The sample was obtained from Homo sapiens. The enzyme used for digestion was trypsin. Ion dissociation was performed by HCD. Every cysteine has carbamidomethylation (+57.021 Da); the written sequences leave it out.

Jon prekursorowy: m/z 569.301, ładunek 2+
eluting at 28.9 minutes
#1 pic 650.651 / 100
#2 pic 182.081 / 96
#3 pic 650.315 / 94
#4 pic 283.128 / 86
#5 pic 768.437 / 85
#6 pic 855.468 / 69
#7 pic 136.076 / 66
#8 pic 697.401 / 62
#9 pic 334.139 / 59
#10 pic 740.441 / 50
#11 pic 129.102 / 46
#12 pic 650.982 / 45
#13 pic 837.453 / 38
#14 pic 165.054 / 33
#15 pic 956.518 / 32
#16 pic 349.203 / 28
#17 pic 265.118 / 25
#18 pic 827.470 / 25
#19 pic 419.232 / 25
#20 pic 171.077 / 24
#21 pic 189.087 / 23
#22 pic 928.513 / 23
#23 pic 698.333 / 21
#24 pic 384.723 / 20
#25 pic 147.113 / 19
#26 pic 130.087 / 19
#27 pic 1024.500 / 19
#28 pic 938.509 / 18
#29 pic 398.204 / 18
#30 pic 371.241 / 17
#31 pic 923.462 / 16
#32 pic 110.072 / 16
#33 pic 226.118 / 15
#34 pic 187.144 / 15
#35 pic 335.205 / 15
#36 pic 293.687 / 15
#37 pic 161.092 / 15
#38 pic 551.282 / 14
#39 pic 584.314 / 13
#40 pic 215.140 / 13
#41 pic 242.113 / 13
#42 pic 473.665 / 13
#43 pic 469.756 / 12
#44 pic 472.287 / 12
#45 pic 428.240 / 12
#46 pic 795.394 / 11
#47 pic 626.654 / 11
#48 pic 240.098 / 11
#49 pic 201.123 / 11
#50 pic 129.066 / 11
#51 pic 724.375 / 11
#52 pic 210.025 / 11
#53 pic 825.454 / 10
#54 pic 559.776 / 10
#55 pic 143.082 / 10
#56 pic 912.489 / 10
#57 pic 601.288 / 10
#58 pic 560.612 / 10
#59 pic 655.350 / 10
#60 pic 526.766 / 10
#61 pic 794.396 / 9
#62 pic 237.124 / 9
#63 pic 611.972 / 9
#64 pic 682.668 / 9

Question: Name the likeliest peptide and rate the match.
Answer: ITRTPQASTY
Posterior probability: 99%

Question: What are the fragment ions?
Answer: [(182.081, "y1"), (283.128, "y2"), (768.437, "b7"), (855.468, "b8"), (136.076, "imm(Y)"), (697.401, "b6"), (740.441, "a7"), (837.453, "b8-H2O"), (956.518, "b9"), (349.203, "b6^2"), (265.118, "y2-H2O"), (827.470, "a8"), (419.232, "b8-H2O^2"), (171.077, "int ST-H2O"), (189.087, "int ST"), (384.723, "b7^2"), (1024.500, "y9"), (938.509, "b9-H2O"), (398.204, "int TPQA"), (371.241, "b3"), (923.462, "y8"), (226.118, "int PQ"), (187.144, "a2"), (161.092, "int ST-CO"), (215.140, "b2"), (469.756, "b9-H2O^2"), (472.287, "b4"), (428.240, "b8^2")]

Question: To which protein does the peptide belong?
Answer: Microtubule-associated protein 1B (MAP1B, P46821), residues 2048 to 2057.

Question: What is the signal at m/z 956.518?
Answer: m/z 956.518 is labelled b9, which refers to the first 9 residues (ITRTPQAST), charge 1+.

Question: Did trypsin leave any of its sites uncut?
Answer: 1; cleavage was missed after R3.

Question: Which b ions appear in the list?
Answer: b2, b3, b4, b6, b7, b8 and b9.